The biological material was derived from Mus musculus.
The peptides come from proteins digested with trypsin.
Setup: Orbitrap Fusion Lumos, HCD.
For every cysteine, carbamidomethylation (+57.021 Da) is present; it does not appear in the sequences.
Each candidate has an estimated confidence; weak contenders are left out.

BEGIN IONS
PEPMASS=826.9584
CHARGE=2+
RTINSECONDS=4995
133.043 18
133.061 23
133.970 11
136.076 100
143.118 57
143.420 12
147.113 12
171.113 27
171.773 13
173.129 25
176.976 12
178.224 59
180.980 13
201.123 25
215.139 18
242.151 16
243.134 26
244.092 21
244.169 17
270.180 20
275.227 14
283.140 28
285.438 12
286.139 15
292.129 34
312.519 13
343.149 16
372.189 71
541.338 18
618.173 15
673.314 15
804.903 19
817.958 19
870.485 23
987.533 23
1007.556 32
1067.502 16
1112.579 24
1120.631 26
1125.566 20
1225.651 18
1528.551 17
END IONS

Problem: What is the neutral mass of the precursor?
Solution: Taking the proton mass 1.00728 off the m/z and then multiplying by 2 gives 1651.902 Da.

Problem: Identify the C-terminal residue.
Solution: K, that is, lysine.

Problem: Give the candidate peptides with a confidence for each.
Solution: {"GFQSLIHTLDLPSPK": "strong", "GFQSLLHTLDLPSPK": "very weak"}
I/L variants: identical fragment masses.

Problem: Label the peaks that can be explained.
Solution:
y1: 147.113
y2: 244.169
y5: 541.338
y8: 870.485
y9: 1007.556
y10: 1120.631
b10: 1112.579
b11: 1225.651
parent-H2O²⁺: 817.958

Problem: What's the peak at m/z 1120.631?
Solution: Identity of m/z 1120.631: y10 - the last 10 residues (IHTLDLPSPK), charge 1+.

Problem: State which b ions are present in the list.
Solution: b10 and b11.

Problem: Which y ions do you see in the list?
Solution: y1, y2, y5, y8, y9 and y10.